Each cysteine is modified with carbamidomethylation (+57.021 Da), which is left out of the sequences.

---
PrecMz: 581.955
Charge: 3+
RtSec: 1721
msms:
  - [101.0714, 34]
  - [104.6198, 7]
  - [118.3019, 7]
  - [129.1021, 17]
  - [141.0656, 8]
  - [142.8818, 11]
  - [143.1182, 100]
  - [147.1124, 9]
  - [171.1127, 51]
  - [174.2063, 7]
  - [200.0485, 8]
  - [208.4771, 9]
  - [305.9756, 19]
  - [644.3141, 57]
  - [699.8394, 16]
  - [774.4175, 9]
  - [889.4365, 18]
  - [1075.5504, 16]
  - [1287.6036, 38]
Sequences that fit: {"AVASQPDSVDAAERAEK": 0.90}
Matched intensity: 83%
Bond coverage: 6 of 16
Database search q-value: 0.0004
Order taken from the database: A1-V2, A3-Q5, P6-D7, S8-V9, A11-E16
Peaks accounted for: 101.0714 -> immonium Q, 129.1021 -> y1-H2O, 143.1182 -> a2, 147.1124 -> y1, 171.1127 -> b2, 644.3141 -> y12^2, 699.8394 -> y13-NH3^2, 774.4175 -> y7, 889.4365 -> y8, 1075.5504 -> y10, 1287.6036 -> y12

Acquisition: The origin of the sample is Homo sapiens. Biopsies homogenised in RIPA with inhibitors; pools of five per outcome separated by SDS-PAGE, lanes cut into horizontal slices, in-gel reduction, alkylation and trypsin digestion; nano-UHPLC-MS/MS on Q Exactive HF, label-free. Experimental condition: run type: fraction series; material: kidney cortex biopsy, pooled; fraction: gel slice 09. Digestion: trypsin. Acquisition was done on Q Exactive HF.